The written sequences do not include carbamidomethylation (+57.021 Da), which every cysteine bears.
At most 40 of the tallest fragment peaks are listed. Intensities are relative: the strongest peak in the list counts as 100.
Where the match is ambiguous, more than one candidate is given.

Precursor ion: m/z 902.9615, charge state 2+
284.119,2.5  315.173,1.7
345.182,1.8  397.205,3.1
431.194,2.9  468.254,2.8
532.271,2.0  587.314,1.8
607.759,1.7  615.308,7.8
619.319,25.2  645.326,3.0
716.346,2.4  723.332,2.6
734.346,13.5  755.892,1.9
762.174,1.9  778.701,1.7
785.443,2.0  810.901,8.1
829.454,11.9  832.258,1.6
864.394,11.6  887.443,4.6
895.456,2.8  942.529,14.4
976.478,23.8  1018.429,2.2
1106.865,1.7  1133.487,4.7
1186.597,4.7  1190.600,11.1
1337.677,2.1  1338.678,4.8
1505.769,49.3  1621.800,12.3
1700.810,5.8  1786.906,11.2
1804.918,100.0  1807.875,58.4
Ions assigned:
- b4, 397.205
- internal DPAF, 431.194
- b5, 468.254
- a6, 587.314
- b6, 615.308
- y5, 619.319
- y6-H2O, 716.346
- y6, 734.346
- y13++, 810.901
- b7, 829.454
- b8, 942.529
- y8, 976.478
- b10, 1186.597
- y9, 1190.600
- y10, 1337.677
- y12, 1505.769
- precursor, 1804.918
Sequence: ALDPAFK(hib)IEDPYSPR (0.90)
Modified residues: hydroxyisobutyrylation on K7; Formula: C83H125N19O26; Monoisotopic mass: 1803.9043 Da; Precursor error: +2.3 ppm; Share of listed intensity explained: 66%; Cleavages seen: 9 of 14; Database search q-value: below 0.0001; From protein: Laminin subunit beta-1 (Lamb1, P02469); Residues: 209-223; Organism: Mus musculus; Precursor neutral mass: 1803.908 Da

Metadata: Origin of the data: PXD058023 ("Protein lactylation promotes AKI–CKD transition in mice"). The sample was taken from Mus musculus. Sample details: material: kidney. Cleavage enzyme: trypsin. The experiment used timsTOF Pro as its mass spectrometer. Fragments with a clear isotope pattern were recalculated as singly charged ions.